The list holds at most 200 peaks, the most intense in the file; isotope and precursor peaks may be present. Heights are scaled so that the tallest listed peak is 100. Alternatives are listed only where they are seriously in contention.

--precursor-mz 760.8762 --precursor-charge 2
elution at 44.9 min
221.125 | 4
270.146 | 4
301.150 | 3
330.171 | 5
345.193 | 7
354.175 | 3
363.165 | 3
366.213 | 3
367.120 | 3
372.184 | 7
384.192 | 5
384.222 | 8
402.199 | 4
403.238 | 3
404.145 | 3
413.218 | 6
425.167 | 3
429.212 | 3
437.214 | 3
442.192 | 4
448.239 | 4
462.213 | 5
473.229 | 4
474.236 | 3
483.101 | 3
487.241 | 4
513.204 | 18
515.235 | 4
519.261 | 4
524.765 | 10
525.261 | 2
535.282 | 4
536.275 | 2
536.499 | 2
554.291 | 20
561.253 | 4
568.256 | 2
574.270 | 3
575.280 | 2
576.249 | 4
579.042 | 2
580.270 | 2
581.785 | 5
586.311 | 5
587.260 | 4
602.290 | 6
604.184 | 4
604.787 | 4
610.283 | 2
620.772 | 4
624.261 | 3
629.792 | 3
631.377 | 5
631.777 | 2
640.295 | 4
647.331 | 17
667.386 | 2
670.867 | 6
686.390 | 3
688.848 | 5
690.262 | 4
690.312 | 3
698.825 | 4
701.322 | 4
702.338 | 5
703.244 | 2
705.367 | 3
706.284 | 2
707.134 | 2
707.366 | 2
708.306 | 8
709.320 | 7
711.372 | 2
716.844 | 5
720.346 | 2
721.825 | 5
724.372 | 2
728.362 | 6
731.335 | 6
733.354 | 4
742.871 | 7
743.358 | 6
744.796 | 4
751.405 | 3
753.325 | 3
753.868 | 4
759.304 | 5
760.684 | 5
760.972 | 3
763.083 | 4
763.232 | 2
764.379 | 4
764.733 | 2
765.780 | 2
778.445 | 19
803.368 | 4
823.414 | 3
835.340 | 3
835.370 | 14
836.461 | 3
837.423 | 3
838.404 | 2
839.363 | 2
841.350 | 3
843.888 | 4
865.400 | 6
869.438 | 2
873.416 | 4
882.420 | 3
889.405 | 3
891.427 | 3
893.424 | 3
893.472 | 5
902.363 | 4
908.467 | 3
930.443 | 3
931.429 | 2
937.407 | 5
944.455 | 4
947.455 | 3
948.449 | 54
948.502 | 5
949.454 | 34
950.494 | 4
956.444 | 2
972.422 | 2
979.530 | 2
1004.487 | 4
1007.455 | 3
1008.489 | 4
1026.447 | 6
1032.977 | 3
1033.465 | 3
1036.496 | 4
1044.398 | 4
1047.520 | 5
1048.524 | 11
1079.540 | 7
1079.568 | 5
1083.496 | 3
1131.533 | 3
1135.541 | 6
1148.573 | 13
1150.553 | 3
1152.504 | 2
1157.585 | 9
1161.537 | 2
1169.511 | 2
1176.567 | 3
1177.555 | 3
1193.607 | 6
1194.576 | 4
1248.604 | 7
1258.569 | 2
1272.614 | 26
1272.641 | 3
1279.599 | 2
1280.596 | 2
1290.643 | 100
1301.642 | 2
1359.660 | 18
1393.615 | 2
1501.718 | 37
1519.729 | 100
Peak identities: b4-NH3 = 425.17, b4 = 442.19, y5 = 631.38, y6 = 778.45, y7 = 893.47, y8 = 1079.54, y9-NH3 = 1176.57, y9 = 1193.61, y10-H2O = 1272.64, y10 = 1290.64
Putative IDs:
#1 ETPNWDFEQVKK 99%
Mods: none
Molecular formula: C69H101N17O22
Precursor mass error: +4.7 ppm
Matched intensity: 15%
Cleavages seen: 6 of 11
From protein: Alpha-1,2-mannosidase, putative (SAMN05444388_105105, A0A1M5NS02)
Neutral mass: 1519.738 Da
Stretches of unproven order: E1-T2, E8-K12

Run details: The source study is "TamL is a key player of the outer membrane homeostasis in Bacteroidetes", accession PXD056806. Sample origin: Flavobacterium johnsoniae. Recorded for this sample: medium: CYE medium. Digest: trypsin. The peptides were measured on timsTOF Pro.